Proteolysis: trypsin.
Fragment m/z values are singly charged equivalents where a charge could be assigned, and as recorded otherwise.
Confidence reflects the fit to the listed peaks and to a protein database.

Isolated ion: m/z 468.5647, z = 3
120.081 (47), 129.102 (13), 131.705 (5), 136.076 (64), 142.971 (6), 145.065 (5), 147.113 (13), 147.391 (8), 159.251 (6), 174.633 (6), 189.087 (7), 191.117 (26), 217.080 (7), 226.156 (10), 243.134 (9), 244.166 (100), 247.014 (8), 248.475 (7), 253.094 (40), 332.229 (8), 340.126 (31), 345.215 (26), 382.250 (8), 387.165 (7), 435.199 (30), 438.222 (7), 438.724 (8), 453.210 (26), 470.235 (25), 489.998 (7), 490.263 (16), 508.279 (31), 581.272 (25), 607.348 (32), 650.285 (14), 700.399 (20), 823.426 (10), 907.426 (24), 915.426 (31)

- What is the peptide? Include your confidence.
  * DHSLQSEVYTPK (almost certain, 99%)

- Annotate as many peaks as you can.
  244.166 y2
136.076 immonium Y
253.094 b2
607.348 y5
508.279 y4
340.126 b3
435.199 b4-H2O
453.210 b4
345.215 y3
581.272 b5
490.263 y4-H2O
650.285 b6-H2O
147.113 y1
129.102 y1-H2O
226.156 y2-H2O
823.426 y7
217.080 internal SE
189.087 internal SE-CO

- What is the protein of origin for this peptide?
  Uncharacterized protein LOC113495672 isoform X1 (LOC113495672, A0A7E5VPW6, Trichoplusia ni), residues 98 to 109 (shared; other genes: 2).

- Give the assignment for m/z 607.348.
  Peak at m/z 607.348, assigned y5: the last 5 residues (VYTPK), charge 1+.

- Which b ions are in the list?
  b2, b3, b4 and b5.